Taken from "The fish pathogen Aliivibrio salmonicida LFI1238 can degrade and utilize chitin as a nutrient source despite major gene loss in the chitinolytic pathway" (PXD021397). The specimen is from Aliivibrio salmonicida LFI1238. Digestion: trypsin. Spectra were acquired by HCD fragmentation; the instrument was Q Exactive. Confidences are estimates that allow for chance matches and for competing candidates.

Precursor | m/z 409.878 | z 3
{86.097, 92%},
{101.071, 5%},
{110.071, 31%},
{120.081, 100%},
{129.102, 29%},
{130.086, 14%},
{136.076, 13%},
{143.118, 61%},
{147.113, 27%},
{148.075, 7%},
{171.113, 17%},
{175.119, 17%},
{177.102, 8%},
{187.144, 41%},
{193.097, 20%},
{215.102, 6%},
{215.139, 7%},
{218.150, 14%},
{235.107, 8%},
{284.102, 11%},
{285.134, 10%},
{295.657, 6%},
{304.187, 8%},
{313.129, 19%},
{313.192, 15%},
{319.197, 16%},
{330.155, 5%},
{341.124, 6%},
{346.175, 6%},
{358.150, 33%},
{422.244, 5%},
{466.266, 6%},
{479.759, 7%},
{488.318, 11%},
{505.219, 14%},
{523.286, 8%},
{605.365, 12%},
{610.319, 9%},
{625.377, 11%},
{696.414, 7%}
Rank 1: [Carbamidomethyl]-YHFLSGFTAK
ID confidence: 50%
Not ruled out: YH[Carbamidomethyl]FLSGFTAK, probability 20%
Precursor neutral mass: 1226.612 Da
Peak annotations, assuming the first:
{86.097, 92%} "Imm-L/I",
{101.071, 5%} "?",
{110.071, 31%} "Imm-H",
{120.081, 100%} "Imm-F",
{129.102, 29%} "y1-H2O+",
{130.086, 14%} "y1-NH3+",
{136.076, 13%} "Imm-Y",
{143.118, 61%} "?",
{147.113, 27%} "y1+",
{148.075, 7%} "?",
{171.113, 17%} "?",
{175.119, 17%} "?",
{177.102, 8%} "?",
{187.144, 41%} "?",
{193.097, 20%} "a1+",
{215.102, 6%} "?",
{215.139, 7%} "?",
{218.150, 14%} "y2+",
{235.107, 8%} "?",
{284.102, 11%} "?",
{285.134, 10%} "internal HF",
{295.657, 6%} "?",
{304.187, 8%} "?",
{313.129, 19%} "?",
{313.192, 15%} "?",
{319.197, 16%} "y3+",
{330.155, 5%} "a2+",
{341.124, 6%} "?",
{346.175, 6%} "?",
{358.150, 33%} "b2+",
{422.244, 5%} "?",
{466.266, 6%} "y4+",
{479.759, 7%} "?",
{488.318, 11%} "?",
{505.219, 14%} "b3+",
{523.286, 8%} "y5+",
{605.365, 12%} "?",
{610.319, 9%} "y6+",
{625.377, 11%} "?",
{696.414, 7%} "?"